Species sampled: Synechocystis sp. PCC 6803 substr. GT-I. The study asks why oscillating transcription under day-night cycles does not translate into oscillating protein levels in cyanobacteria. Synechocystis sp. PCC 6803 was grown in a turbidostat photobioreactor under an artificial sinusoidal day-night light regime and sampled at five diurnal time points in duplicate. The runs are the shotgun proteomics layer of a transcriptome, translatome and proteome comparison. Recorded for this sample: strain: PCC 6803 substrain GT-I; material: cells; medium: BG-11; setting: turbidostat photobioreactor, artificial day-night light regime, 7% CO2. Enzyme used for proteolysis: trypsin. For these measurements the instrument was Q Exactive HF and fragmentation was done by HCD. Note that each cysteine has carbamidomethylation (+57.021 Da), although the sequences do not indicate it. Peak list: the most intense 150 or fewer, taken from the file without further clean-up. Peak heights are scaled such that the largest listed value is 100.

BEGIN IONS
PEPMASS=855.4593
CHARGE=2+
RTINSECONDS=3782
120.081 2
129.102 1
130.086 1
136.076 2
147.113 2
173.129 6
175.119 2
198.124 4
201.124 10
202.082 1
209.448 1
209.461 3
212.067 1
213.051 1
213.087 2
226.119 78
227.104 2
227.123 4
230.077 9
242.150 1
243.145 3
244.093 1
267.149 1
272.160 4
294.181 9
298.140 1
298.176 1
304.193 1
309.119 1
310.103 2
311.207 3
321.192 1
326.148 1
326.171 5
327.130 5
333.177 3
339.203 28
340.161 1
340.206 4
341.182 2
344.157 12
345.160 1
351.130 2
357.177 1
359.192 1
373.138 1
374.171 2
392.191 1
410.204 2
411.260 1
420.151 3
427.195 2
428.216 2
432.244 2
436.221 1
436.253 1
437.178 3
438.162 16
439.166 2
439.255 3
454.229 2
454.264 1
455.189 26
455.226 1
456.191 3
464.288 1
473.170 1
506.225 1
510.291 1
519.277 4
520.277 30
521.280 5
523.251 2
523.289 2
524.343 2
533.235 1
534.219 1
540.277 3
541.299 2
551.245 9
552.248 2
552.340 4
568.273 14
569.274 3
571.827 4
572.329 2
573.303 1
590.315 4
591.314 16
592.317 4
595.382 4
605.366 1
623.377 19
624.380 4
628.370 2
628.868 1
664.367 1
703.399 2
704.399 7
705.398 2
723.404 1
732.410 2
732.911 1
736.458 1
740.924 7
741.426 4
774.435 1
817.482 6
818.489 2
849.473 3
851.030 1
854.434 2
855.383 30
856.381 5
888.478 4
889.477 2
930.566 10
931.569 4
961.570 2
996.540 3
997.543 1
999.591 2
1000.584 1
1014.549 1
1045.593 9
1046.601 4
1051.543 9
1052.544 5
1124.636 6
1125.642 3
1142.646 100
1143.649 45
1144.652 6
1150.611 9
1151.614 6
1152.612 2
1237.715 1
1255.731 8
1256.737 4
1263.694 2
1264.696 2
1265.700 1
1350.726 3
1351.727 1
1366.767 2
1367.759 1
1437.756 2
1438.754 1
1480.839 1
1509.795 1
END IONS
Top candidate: DNPQLPN(+0.98)LLLAPEFK, 0.99
Formula: C79H124N18O24 | Backbone bonds with an ion: 12 of 14 | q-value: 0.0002 | Protein's organism: Synechocystis sp. | Measured neutral mass: 1708.904 Da | Order taken from the database: D1-N2, P12-E13
Peak labels: 120.081 [F immonium], 129.102 [y1-H2O], 130.086 [y1-NH3], 147.113 [y1], 198.124 [int. PQ-CO], 202.082 [a2], 212.067 [b2-H2O], 213.051 [b2-NH3], 213.087 [int. PN(+0.98)], 226.119 [int. PQ], 227.104 [int. PE], 227.123 [int. PQ 13C], 230.077 [b2], 242.150 [int. QL], 294.181 [y2], 298.140 [int. APE], 309.119 [b3-H2O], 310.103 [b3-NH3], 326.171 [int. LPN(+0.98)], 327.130 [b3], 339.203 [int. PQL], 340.161 [int. NPQ], 340.206 [int. PQL 13C], 374.171 [int. PEF], 427.195 [a4], 436.253 [int. PQLP], 437.178 [b4-H2O], 438.162 [b4-NH3], 439.166 [b4-NH3 13C], 439.255 [int. LPN(+0.98)L], 454.229 [int. QLPN(+0.98)], 455.189 [b4], 456.191 [b4 13C], 520.277 [y4], 521.280 [y4 13C], 540.277 [a5], 551.245 [b5-NH3], 552.248 [b5-NH3 13C], 552.340 [int. PN(+0.98)LLL], 568.273 [b5], 569.274 [b5 13C], 571.827 [y10²⁺], 572.329 [y10²⁺ 13C], 573.303 [y5-H2O], 591.314 [y5], 592.317 [y5 13C], 623.377 [int. PN(+0.98)LLLA], 624.380 [int. PN(+0.98)LLLA 13C], 628.370 [y11²⁺], 628.868 [y11²⁺ 13C], 664.367 [int. PQLPN(+0.98)L], 704.399 [y6], 705.398 [y6 13C], 732.410 [y13-NH3²⁺], 732.911 [y13-NH3²⁺ 13C], 740.924 [y13²⁺], 741.426 [y13²⁺ 13C], 817.482 [y7], 818.489 [y7 13C], 930.566 [y8], 931.569 [y8 13C], 1045.593 [y9], 1046.601 [y9 13C], 1124.636 [y10-H2O], 1125.642 [y10-H2O 13C], 1142.646 [y10], 1143.649 [y10 13C], 1144.652 [y10 13C2], 1237.715 [y11-H2O], 1255.731 [y11], 1256.737 [y11 13C], 1366.767 [y12-NH3], 1367.759 [y12-NH3 13C], 1480.839 [y13]